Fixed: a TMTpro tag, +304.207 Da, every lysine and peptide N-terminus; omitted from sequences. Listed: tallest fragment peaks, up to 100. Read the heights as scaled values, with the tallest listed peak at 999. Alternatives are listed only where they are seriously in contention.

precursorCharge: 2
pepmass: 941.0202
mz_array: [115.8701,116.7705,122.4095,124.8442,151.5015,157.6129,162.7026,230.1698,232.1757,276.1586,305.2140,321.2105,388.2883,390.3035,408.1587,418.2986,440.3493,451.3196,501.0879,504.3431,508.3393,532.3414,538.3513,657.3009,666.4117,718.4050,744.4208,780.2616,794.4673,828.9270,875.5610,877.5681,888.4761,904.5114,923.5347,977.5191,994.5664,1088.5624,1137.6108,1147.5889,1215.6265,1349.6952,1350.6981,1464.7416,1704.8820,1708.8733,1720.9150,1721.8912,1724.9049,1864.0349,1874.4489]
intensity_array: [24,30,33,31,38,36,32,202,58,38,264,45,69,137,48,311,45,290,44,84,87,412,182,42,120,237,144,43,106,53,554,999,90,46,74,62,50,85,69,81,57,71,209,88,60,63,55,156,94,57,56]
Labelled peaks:
532.3414: b2
418.2986: b1
451.3196: y1
305.2140: whole tag
538.3513: y2
744.4208: b4
390.3035: a1
666.4117: y3
794.4673: y4
888.4761: b6
504.3431: a2
1349.6952: y10
1137.6108: y8
1215.6265: b9
904.5114: y5-H2O
Matches:
  LNPDGSAQQQSK	0.99
Elemental formula: C67[13C]14H135N19[15N]4O27
Intensity explained: 37%
Bond coverage: 8 of 11
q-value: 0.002
From protein: Glycerol-3-phosphate acyltransferase 1, mitochondrial (Gpam, Q61586)
Measured neutral mass: 1880.026 Da

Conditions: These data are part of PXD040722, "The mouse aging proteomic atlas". Species of origin: Mus musculus. The digesting enzyme was trypsin. Recorded on Orbitrap Fusion Lumos.